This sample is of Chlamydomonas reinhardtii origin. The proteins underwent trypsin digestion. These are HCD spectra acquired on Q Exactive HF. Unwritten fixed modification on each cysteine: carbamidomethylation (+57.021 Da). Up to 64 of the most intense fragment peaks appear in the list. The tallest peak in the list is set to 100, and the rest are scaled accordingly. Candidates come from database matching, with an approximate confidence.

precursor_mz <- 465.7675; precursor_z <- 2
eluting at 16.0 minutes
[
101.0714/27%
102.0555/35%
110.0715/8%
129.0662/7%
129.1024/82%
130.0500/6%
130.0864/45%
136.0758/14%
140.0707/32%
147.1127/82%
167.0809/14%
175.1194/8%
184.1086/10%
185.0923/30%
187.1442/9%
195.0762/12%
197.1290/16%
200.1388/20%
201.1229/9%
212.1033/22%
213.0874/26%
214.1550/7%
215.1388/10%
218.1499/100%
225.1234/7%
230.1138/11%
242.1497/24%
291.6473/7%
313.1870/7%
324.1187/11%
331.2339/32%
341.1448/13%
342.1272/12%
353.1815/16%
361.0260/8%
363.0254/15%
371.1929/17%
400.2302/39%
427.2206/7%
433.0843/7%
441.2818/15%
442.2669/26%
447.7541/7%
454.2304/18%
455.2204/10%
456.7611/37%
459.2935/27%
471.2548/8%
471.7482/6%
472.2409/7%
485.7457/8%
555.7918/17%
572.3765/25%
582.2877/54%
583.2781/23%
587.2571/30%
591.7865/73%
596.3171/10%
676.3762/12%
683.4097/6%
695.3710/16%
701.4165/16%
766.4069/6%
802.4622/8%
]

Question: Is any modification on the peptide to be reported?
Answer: None to report.

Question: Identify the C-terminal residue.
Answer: Lysine, i.e. K.

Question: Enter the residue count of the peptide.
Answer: A total of 8 residues.

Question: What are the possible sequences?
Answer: {"QTEIQIAK": "99%"}

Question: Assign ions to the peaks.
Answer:
a1	101.0714
Imm-E	102.0555
y1-H2O	129.1024
y1-NH3	130.0864
y1	147.1127
y2-H2O	200.1388
y2-NH3	201.1229
b2-H2O	212.1033
b2-NH3	213.0874
internal-IQ-CO	214.1550
y2	218.1499
b2	230.1138
internal-IQ	242.1497
internal-QIA	313.1870
y3	331.2339
b3-H2O	341.1448
b3-NH3	342.1272
internal-EIQ-H2O	353.1815
internal-EIQ	371.1929
y4-H2O	441.2818
y4-NH3	442.2669
b4-H2O	454.2304
parent-H2O^2	456.7611
y4	459.2935
b4	472.2409
y5	572.3765
b5-H2O	582.2877
b5-NH3	583.2781
y6-H2O	683.4097
b6-H2O	695.3710
y6	701.4165
b7-H2O	766.4069
y7	802.4622